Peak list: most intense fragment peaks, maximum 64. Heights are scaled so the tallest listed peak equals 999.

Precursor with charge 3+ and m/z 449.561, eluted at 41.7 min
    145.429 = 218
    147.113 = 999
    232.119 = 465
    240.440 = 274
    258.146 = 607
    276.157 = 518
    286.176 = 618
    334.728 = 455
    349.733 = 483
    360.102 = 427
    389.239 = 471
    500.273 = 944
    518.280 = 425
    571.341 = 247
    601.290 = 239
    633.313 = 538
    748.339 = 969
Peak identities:
ion	m/z
y1	147.113
y2-H2O	258.146
y2	276.157
int DDE	360.102
y3	389.239
b4	500.273
y4	518.280
y5	633.313
y6	748.339
Call: LKEEVDDELEK (confidence 0.99)
Modified residues: none | Elemental formula: C57H95N13O24 | Intensity explained: 66% | Bond coverage: 7 of 10 | Taxon: Hypsibius exemplaris | Observed mass: 1345.661 Da | Order not shown by the fragments: L1-E4

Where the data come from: Species in the dataset: Ramazzottius varieornatus and Hypsibius exemplaris. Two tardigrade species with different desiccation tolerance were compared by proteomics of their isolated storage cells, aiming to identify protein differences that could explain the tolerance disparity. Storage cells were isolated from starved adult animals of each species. Conditions of this sample: material: storage cells; treatment: starved 48 h. The digestion used trypsin. Fragmentation: HCD; instrument: Orbitrap Exploris 480.